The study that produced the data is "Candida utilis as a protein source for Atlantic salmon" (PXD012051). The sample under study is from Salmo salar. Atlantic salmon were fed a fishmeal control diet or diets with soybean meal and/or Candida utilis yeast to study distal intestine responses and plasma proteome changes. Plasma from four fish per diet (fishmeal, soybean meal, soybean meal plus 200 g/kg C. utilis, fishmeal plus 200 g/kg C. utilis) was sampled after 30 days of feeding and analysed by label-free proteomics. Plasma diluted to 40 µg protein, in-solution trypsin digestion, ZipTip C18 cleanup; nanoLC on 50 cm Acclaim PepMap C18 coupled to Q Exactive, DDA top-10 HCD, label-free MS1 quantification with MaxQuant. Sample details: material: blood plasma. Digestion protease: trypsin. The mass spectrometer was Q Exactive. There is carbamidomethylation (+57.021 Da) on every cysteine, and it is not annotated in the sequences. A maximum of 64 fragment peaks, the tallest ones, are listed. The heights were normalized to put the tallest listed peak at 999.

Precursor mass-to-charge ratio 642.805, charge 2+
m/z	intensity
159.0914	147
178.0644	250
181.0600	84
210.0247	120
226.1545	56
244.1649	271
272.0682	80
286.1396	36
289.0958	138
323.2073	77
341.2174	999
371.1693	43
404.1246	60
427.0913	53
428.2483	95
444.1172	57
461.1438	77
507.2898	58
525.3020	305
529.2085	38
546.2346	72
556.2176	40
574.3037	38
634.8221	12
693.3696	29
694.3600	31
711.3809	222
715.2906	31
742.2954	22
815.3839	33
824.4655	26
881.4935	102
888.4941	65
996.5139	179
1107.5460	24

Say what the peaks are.
y2: 244.16
y3: 341.22
y4: 428.25
y5: 525.30
y6: 711.38
y7: 824.47
y8: 881.49
y9: 996.51
b2: 289.10
b3: 404.12
b4: 461.14
y2-H2O: 226.15
y3-H2O: 323.21
y5-H2O: 507.29
y6-H2O: 693.37
y6-NH3: 694.36
y10-NH3: 1107.55
b2-NH3: 272.07
b4-NH3: 444.12
b5-H2O: 556.22
b6-H2O: 742.30
internal N(+0.98)GI: 286.14
internal WPS: 371.17
imm(W): 159.09

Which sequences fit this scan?
CQN(+0.98)GIWPSPPK
Match probability: 0.99
Runners-up: none

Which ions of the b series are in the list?
b2, b3 and b4.

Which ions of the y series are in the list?
y2, y3, y4, y5, y6, y7, y8 and y9.

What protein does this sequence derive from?
Complement factor H (LOC106595673, A0ABM3CBC1), residues 740 to 750; number of other genes with the same peptide: 1.

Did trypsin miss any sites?
The peptide contains none.